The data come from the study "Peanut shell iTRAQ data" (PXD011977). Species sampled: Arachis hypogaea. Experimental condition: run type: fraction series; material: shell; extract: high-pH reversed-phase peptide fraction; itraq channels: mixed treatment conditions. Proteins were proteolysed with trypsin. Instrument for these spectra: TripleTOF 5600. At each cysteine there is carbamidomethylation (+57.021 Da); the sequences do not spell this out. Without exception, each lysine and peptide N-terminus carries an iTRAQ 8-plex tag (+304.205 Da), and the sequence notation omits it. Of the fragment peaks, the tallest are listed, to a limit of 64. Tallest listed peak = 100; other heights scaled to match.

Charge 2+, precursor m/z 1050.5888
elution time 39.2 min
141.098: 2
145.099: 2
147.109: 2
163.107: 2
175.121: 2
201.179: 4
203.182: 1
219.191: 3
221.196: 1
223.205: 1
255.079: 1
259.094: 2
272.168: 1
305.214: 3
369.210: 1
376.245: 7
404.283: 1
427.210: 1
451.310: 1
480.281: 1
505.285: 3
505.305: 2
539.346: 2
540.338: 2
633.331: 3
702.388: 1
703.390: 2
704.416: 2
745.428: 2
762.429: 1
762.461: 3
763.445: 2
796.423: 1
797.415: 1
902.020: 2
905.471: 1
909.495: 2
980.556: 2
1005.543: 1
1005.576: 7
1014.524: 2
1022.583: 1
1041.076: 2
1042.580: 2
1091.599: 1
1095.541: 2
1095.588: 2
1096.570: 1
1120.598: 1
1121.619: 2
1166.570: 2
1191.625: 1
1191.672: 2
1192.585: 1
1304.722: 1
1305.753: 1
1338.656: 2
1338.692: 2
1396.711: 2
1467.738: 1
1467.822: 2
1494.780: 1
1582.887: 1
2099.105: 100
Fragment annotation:
175.121 → y1
762.461 → y6
1005.576 → y9
1120.598 → y10
1191.625 → y11
1304.722 → y12
376.245 → b1
505.285 → b2
796.423 → b4
909.495 → b5
1095.541 → b7
1338.692 → b10
745.428 → y6-NH3
305.214 → whole tag
Top candidate: AEQYLADSGVPYTIIR 99%
Molecular formula: C88[13C]7H150N23[15N]O29 | Monoisotopic mass: 2099.1206 Da | Mass error: +20.2 ppm | Intensity explained: 17% | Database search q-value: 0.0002 | Precursor neutral mass: 2099.163 Da